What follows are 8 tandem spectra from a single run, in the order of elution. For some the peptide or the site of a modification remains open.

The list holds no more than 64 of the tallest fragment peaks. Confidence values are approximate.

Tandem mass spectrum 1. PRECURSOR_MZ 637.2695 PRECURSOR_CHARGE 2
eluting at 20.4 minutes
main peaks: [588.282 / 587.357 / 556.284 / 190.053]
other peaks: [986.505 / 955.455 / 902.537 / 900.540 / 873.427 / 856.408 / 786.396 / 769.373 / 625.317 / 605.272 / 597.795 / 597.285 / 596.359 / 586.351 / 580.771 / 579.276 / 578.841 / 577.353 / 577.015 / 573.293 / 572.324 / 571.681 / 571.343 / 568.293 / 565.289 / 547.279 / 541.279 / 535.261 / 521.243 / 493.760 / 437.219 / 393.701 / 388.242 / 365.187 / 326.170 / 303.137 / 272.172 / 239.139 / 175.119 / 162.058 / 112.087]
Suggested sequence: (ac)-M(ox)LSGSGS(ph)QGRR
Probability: 55%
Next best: (ac)-M(ox)LSGS(ph)GSQGRR (45%)
The doubt is over which residue is modified.
Protein match: Caldesmon 1 (Cald1, D3Z6I7)
Position in protein: 1-11
Ions assigned for the leading candidate: 588.282 (prec-H3PO4 2+), 190.053 (b(1)), 493.760 (y(10)-H3PO4 2+), 175.119 (y(1)), 873.427 (y(9)-H3PO4), 437.219 (y(9)-H3PO4 2+), 786.396 (y(8)-H3PO4), 303.137 (b(2)), 605.272 (prec-CH4SO 2+), 365.187 (y(7)-H3PO4 2+), 393.701 (y(8)-H3PO4 2+), 112.087 (imm(R-NH3)), 239.139 (b(2)-CH4SO), 986.505 (y(10)-H3PO4), 162.058 (a(1)), 326.170 (b(3)-CH4SO), 388.242 (y(3))

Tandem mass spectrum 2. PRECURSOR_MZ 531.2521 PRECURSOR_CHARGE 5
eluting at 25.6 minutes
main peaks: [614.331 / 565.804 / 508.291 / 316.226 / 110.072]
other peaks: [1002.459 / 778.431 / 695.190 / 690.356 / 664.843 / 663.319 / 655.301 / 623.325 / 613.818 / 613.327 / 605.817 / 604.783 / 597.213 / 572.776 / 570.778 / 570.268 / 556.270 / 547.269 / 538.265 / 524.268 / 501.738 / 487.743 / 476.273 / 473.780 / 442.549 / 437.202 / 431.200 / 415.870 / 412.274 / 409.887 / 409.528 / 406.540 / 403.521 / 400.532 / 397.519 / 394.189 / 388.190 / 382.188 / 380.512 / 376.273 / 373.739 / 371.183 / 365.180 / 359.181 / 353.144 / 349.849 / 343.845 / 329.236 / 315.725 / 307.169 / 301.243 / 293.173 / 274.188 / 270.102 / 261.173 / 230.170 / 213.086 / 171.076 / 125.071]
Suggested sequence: (tmt)-VM(ox)HTQC(cam)HSTPDS(ph)AEDVRK(tmt)
Probability: 90%
Next best: (tmt)-VM(ox)HTQC(cam)HST(ph)PDSAEDVRK(tmt) (5%)
The doubt is over which residue is modified.
Chemical formula: C100[13C]8H177N30[15N]2O39PS2
Calculated mass: 2651.2239 Da
Protein match: Alpha-2-HS-glycoprotein (Ahsg, P29699)
Position in protein: 127-144
Residues the ladder does not order: T4-C6, P10-S12, A13-E14, V16-R17
Ions assigned for the leading candidate: 316.226 (y(3) 2+), 614.331 (y(9)-H3PO4 2+), 110.072 (imm(H)), 565.804 (y(8)-H3PO4 2+), 508.291 (y(7)-H3PO4 2+), 442.549 (y(9) 3+), 663.319 (y(9) 2+), 230.170 (whole tag), 473.780 (y(6) 2+), 570.268 (b(7) 2+), 376.273 (y(1)), 329.236 (b(1)), 380.512 (b(7) 3+), 604.783 (b(8)-H2O 2+), 373.739 (y(4) 2+), 409.528 (b(8) 3+), 301.243 (a(1)), 501.738 (b(6) 2+), 476.273 (b(2)), 655.301 (b(9)-H2O 2+), 412.274 (b(2)-CH4SO), 664.843 (y(10)-H3PO4 2+), 1002.459 (b(6)), 213.086 (internal-PD), 695.190 (internal-PDS(ph)AED), 307.169 (b(3) 2+), 613.327 (b(3))

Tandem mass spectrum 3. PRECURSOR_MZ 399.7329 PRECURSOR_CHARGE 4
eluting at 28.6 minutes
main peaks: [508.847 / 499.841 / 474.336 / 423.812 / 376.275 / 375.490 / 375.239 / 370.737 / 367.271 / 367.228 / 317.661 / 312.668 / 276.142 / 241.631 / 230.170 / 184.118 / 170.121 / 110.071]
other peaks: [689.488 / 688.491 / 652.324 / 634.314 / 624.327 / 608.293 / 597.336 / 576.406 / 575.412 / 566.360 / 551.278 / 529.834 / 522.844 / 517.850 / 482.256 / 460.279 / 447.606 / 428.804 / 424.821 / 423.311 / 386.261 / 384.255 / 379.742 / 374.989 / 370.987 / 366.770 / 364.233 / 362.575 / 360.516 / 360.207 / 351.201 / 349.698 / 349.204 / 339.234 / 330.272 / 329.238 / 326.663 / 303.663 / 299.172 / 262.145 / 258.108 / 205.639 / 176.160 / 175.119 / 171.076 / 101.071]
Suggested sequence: (tmt)-HDS(ph)TLK(tmt)K(tmt)
Probability: 99%
Next best: none
Chemical formula: C59[13C]12H122N14[15N]3O21P
Calculated mass: 1594.9052 Da
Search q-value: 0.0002
Protein match: Monocarboxylate transporter 2 (Slc16a7, O70451)
Position in protein: 216-222
Residues the ladder does not order: none
Ions assigned: 367.271 (y(2) 2+), 423.812 (y(3) 2+), 230.170 (whole tag), 376.275 (y(1)), 375.239 (prec-H3PO4 4+), 367.228 (b(1)), 184.118 (b(1) 2+), 375.490 (prec-H3PO4 4+ M+1), 276.142 (b(3)-H3PO4 2+), 110.071 (imm(H)), 474.336 (y(4) 2+), 508.847 (y(5)-H3PO4 2+), 241.631 (b(2) 2+), 482.256 (b(2)), 326.663 (b(4)-H3PO4 2+), 566.360 (y(6)-H3PO4 2+), 652.324 (b(4)-H3PO4), 339.234 (a(1)), 551.278 (b(3)-H3PO4)

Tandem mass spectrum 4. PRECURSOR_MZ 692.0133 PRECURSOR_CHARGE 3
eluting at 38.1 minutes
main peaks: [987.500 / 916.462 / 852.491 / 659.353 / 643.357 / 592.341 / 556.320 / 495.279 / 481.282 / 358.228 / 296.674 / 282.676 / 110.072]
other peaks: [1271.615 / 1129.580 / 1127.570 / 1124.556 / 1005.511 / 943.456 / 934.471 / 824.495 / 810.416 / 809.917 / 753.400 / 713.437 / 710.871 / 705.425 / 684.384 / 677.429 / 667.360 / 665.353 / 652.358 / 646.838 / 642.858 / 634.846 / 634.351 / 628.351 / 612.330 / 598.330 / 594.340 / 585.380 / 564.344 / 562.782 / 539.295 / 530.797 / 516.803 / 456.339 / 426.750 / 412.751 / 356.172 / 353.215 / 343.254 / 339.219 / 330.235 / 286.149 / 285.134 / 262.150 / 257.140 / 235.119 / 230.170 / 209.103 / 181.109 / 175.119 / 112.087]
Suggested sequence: (tmt)-QPHLFHAYS(ph)QPGVQR
Probability: 99%
Next best: none
Chemical formula: C88[13C]4H138N26[15N]O26P
Calculated mass: 2073.0148 Da
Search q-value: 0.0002
Protein match: BAG family molecular chaperone regulator 3 (Bag3, Q9JLV1)
Position in protein: 109-123
Residues the ladder does not order: P2-H3, P11-Q14
Ions assigned: 110.072 (imm(H)), 659.353 (prec-H3PO4 3+), 296.674 (b(3) 2+), 987.500 (y(9)-H3PO4), 916.462 (y(8)-H3PO4), 592.341 (b(3)), 495.279 (b(6) 2+), 358.228 (b(1)), 852.491 (b(5)), 556.320 (y(5)), 705.425 (b(4)), 353.215 (b(4) 2+), 230.170 (whole tag), 175.119 (y(1)), 753.400 (y(7)-H3PO4), 530.797 (b(7) 2+), 1124.556 (y(10)-H3PO4), 426.750 (b(5) 2+), 257.140 (internal-FH-CO), 285.134 (internal-FH), 684.384 (y(6)), 562.782 (y(10)-H3PO4 2+), 209.103 (internal-HA), 710.871 (b(10)-H3PO4 2+), 235.119 (internal-PH), 646.838 (b(9)-H3PO4 2+), 677.429 (a(4)), 564.344 (a(3)), 810.416 (y(14)-H3PO4 2+ M+1), 539.295 (y(5)-NH3), 356.172 (internal-FHA), 330.235 (a(1)), 612.330 (b(8) 2+), 809.917 (y(14)-H3PO4 2+), 824.495 (a(5)), 181.109 (internal-HA-CO), 286.149 (y(2)-NH3), 112.087 (imm(R-NH3))

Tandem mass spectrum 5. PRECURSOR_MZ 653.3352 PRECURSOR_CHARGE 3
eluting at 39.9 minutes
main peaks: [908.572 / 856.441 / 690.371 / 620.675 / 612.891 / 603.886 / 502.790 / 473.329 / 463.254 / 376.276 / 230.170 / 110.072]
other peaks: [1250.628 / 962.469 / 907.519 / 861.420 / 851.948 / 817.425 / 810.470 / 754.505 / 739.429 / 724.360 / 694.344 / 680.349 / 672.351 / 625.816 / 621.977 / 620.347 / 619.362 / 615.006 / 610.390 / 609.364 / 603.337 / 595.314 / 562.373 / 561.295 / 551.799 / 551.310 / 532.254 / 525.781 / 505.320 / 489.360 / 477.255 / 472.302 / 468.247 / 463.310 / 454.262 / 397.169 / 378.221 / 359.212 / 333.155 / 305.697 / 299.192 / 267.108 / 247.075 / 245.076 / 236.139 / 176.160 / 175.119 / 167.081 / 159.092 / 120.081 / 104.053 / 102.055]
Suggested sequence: (tmt)-ELMSPS(ph)PPAEHPK(tmt)
Probability: 95%
Next best: none
Chemical formula: C78[13C]8H139N18[15N]2O27PS
Calculated mass: 1956.9786 Da
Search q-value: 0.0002
Protein match: Proline and serine-rich protein 2 (Proser2, Q8C5R2)
Position in protein: 182-194
Residues the ladder does not order: P5-S6
Ions assigned: 473.329 (y(2)), 620.675 (prec-H3PO4 3+), 110.072 (imm(H)), 376.276 (y(1)), 502.790 (y(7) 2+), 690.371 (b(4)), 230.170 (whole tag), 856.441 (b(6)-H3PO4), 603.337 (b(3)), 907.519 (y(6)), 454.262 (y(6) 2+), 694.344 (b(11)-H3PO4 2+), 305.697 (y(3) 2+), 610.390 (y(3)), 359.212 (b(1)), 1250.628 (b(10)-H3PO4), 104.053 (imm(M)), 625.816 (y(9)-H2O 2+), 472.302 (b(2)), 810.470 (y(5)), 267.108 (internal-EH), 739.429 (y(4)), 102.055 (imm(E)), 532.254 (internal-PPAEH)

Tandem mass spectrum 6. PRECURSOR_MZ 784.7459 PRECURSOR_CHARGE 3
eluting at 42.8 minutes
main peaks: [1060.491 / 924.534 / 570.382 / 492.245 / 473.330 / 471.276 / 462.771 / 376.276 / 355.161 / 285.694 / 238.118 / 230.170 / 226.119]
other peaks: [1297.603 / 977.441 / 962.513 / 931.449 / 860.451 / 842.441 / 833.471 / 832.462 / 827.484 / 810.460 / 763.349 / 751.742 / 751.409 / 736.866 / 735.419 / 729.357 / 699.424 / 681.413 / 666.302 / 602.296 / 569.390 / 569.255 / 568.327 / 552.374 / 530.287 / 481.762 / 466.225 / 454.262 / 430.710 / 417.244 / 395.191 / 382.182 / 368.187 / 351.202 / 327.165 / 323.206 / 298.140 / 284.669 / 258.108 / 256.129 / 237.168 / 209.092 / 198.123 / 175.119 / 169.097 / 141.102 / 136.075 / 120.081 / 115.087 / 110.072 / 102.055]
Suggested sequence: (tmt)-SAT(ph)PPPAEPASLPQEPPK(tmt)
Probability: 90%
Next best: (tmt)-S(ph)ATPPPAEPASLPQEPPK(tmt) (10%)
The doubt is over which residue is modified.
Chemical formula: C97[13C]8H169N22[15N]2O34P
Calculated mass: 2351.2180 Da
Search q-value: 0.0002
Protein match: Ras GTPase-activating protein-binding protein 2 (G3bp2, P97379)
Position in protein: 225-242
Residues the ladder does not order: S1-T3, P5-A7, P9-L12
Ions assigned for the leading candidate: 570.382 (y(3)), 471.276 (b(3)-H3PO4), 376.276 (y(1)), 924.534 (y(6)), 238.118 (internal-PAS-H2O), 226.119 (internal-PQ), 355.161 (internal-PQE), 1060.491 (b(8)), 473.330 (y(2)), 230.170 (whole tag), 462.771 (y(6) 2+), 492.245 (internal-PPPAE), 285.694 (y(3) 2+), 569.255 (b(3)), 699.424 (y(4)), 256.129 (internal-PAS), 681.413 (y(4)-H2O), 962.513 (b(8)-H3PO4), 169.097 (internal-PA), 141.102 (internal-PA-CO), 298.140 (internal-PAE), 931.449 (b(7)), 198.123 (internal-PQ-CO), 568.327 (b(4)-H3PO4), 395.191 (internal-PPAE), 258.108 (internal-QE), 833.471 (b(7)-H3PO4), 1297.603 (b(11)-H2O), 102.055 (imm(E)), 666.302 (b(4)), 454.262 (y(6)-NH3 2+), 827.484 (y(5)), 237.168 (y(2) 2+), 810.460 (y(5)-NH3), 552.374 (y(3)-H2O)

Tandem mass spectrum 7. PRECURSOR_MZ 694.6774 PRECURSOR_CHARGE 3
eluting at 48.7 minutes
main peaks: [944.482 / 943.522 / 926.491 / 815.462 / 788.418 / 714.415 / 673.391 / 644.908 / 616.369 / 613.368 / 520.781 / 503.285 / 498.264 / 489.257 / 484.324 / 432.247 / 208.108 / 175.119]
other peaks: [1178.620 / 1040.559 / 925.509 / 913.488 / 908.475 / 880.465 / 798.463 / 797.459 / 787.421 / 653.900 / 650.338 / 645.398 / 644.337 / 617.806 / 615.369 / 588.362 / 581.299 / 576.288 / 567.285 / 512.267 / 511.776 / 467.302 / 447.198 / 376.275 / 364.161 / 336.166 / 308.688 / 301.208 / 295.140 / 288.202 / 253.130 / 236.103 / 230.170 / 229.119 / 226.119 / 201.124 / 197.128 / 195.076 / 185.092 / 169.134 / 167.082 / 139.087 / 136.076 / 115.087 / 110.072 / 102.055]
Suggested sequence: (tmt)-AMALGDSS(ph)PQTTEPVLR
Probability: 75%
Next best: (tmt)-AMALGDS(ph)SPQTTEPVLR (25%)
The doubt is over which residue is modified.
Protein match: Z-DNA-binding protein 1 (Zbp1, Q9QY24)
Position in protein: 377-393
Ions assigned for the leading candidate: 788.418 (b(6)), 815.462 (y(7)), 484.324 (y(4)), 503.285 (b(3)), 714.415 (y(6)), 175.119 (y(1)), 616.369 (b(4)), 926.491 (y(8)-NH3), 613.368 (y(5)), 943.522 (y(8)), 673.391 (b(5)), 432.247 (b(2)), 226.119 (internal-PQ), 230.170 (whole tag), 301.208 (b(1)), 925.509 (y(8)-H2O), 797.459 (y(7)-H2O), 467.302 (y(4)-NH3), 288.202 (y(2)), 169.134 (internal-PV-CO), 645.398 (a(5)), 197.128 (internal-PV), 102.055 (imm(E))

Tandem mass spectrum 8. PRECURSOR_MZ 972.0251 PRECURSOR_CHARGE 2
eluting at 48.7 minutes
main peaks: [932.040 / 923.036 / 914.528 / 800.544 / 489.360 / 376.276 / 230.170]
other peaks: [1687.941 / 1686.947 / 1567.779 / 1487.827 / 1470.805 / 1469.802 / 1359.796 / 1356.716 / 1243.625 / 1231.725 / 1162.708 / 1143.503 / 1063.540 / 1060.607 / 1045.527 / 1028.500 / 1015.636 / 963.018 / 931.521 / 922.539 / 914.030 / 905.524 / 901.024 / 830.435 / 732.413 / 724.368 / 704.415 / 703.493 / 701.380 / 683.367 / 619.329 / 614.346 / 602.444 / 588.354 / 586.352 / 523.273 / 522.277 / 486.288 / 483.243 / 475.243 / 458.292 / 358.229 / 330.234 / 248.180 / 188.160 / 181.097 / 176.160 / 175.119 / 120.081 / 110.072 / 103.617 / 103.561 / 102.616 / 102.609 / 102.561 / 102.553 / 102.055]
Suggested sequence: (tmt)-QQQS(ph)FTNPTLIK(tmt)
Probability: 98%
Next best: none
Chemical formula: C78[13C]8H142N19[15N]2O27P
Calculated mass: 1942.0331 Da
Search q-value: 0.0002
Protein match: Peroxisomal membrane protein PEX13 (Pex13, Q9D0K1)
Position in protein: 353-364
Residues the ladder does not order: T6-N7
Ions assigned: 923.036 (prec-H3PO4 2+), 376.276 (y(1)), 230.170 (whole tag), 800.544 (y(5)), 489.360 (y(2)), 358.229 (b(1)), 486.288 (b(2)), 683.367 (b(4)-H3PO4), 1045.527 (b(7)-H3PO4), 614.346 (b(3)), 602.444 (y(3)), 830.435 (b(5)-H3PO4), 963.018 (prec-H2O 2+), 330.234 (a(1)), 1162.708 (y(8)), 1470.805 (b(11)-H3PO4 M+1), 1469.802 (b(11)-H3PO4), 1015.636 (y(7)), 1231.725 (y(9)-H3PO4), 1143.503 (b(7)), 1356.716 (b(10)-H3PO4), 586.352 (a(3)), 120.081 (imm(F)), 458.292 (a(2)), 1243.625 (b(9)-H3PO4), 1567.779 (b(11)), 703.493 (y(4))

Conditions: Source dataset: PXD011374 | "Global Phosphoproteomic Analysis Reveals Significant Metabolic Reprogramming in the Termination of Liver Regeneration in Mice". In terms of species, the sample is from Mus musculus. Sample details: material: liver; extract: phosphopeptides (IMAC enrichment). enzyme=trypsin. Mass spectrometer: Q Exactive Plus. Fragmentation method: HCD.